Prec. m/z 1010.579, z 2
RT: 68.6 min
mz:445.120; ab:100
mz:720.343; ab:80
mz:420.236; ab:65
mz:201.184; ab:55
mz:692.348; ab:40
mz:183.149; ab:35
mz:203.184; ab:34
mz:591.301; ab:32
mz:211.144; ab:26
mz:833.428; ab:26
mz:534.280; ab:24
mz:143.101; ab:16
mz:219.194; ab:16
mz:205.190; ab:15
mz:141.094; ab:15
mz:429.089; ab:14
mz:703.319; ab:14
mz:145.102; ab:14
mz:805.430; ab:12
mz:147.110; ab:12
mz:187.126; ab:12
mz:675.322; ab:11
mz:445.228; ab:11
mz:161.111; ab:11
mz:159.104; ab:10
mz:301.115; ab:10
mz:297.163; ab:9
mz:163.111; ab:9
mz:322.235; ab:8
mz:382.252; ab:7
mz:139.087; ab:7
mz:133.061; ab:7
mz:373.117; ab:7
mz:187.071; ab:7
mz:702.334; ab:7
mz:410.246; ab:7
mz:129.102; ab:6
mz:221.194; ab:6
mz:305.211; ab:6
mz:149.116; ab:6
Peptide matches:
#1 [+304.2054]-DNGELLPILK[+304.2054]GEN, confident, 99%
Elemental formula: C75[13C]14H150N22[15N]2O28
Calculated monoisotopic mass: 2019.1462 Da
Share of listed intensity explained: 40%
Bond coverage: 6 of 12
Neutral mass: 2019.143 Da
Order not fixed by the main ion series: L6-E12
Assignments:
ion	m/z
y1+	133.06
y3-H2O+	301.12
tag ion	305.21
b1+	420.24
b2+	534.28
b3+	591.30
a4+	692.35
b4-H2O+	702.33
b4-NH3+	703.32
b4+	720.34
a5+	805.43
b5+	833.43

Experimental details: The biological material was derived from Rattus rattus. Recorded for this sample: material: INS-1E insulinoma cells; strain: INS-1E. The proteins underwent trypsin digestion. Instrument: LTQ Orbitrap Velos; fragmentation: HCD.